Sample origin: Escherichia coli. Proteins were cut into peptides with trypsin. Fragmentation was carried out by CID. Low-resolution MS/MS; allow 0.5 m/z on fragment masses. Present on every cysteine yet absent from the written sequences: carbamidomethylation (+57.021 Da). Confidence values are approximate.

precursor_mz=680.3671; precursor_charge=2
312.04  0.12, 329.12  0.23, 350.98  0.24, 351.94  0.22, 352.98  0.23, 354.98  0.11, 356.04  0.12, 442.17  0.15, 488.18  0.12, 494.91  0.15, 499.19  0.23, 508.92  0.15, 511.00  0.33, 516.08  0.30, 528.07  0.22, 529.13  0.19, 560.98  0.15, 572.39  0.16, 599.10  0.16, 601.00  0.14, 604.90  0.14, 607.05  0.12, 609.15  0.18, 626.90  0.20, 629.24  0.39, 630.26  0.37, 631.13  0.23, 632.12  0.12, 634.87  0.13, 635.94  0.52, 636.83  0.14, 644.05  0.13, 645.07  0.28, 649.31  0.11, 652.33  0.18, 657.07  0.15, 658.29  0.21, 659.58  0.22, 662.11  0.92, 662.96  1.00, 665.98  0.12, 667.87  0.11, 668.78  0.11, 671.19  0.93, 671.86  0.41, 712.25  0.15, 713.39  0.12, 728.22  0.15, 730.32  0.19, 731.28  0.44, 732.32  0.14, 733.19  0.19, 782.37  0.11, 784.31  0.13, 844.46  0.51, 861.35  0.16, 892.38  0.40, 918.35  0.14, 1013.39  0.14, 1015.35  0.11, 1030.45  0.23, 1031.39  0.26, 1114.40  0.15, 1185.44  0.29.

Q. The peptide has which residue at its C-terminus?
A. Arginine, R.

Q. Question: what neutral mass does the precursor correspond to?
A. The calculation (m/z − 1.00728) × 2 returns 1358.720 Da.

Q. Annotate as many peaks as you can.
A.
b3-H2O: 312.04
a4: 488.18
b4: 516.08
y10^2: 572.39
b5: 629.24
y6: 630.26
p-H2O^2: 671.19
b6-H2O: 712.25
b6: 730.32
y7: 731.28
y7 M+1: 732.32
y8: 844.46
y9-NH3: 1013.39
b9: 1015.35
y9: 1030.45
b10: 1114.40
b11: 1185.44

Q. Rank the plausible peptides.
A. DTLWLTGDLVAR
Posterior probability: 99%

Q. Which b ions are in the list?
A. b4, b5, b6, b9, b10 and b11.